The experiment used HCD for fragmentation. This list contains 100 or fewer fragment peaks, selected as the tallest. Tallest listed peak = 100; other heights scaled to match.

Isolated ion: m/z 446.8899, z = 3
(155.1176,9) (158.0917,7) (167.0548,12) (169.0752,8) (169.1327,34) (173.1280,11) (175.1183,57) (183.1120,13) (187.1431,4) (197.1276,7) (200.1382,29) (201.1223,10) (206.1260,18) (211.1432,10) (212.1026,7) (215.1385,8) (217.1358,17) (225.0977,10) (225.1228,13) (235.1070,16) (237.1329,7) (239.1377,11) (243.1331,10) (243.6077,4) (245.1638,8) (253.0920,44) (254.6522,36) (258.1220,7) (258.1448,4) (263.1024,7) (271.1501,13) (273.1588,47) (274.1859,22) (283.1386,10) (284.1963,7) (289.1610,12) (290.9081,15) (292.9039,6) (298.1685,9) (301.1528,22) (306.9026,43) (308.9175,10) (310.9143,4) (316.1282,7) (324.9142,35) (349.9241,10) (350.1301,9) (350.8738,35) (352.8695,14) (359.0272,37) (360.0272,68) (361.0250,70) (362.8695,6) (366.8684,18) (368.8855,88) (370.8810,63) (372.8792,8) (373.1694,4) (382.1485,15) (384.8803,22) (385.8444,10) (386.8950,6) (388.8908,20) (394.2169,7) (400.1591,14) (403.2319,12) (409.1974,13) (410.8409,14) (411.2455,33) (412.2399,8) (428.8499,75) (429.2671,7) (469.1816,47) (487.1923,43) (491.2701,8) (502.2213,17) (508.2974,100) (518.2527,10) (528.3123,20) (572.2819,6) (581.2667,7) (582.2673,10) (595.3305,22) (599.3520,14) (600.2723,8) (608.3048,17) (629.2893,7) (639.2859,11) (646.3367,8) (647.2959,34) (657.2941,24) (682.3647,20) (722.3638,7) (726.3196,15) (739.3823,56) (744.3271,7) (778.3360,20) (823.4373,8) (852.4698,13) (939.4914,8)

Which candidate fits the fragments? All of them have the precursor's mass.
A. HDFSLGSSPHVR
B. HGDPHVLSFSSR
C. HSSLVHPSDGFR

A, HDFSLGSSPHVR. Matching b and y ions: 18 for A, 1 for B and 3 for C.

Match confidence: 99%
Annotated peaks: [(158.0917, "y1-NH3"), (175.1183, "y1"), (206.1260, "y3 2+"), (225.0977, "a2"), (253.0920, "b2"), (254.6522, "y4 2+"), (258.1448, "int. SLG"), (274.1859, "y2"), (289.1610, "y5-H2O 2+"), (298.1685, "y5 2+"), (382.1485, "b3-H2O"), (394.2169, "y3-NH3"), (400.1591, "b3"), (411.2455, "y3"), (469.1816, "b4-H2O"), (487.1923, "b4"), (491.2701, "y4-NH3"), (508.2974, "y4"), (572.2819, "a5"), (582.2673, "b5-H2O"), (595.3305, "y5"), (600.2723, "b5"), (639.2859, "b6-H2O"), (657.2941, "b6"), (682.3647, "y6"), (722.3638, "y7-NH3"), (726.3196, "b7-H2O"), (739.3823, "y7"), (744.3271, "b7"), (852.4698, "y8"), (939.4914, "y9")]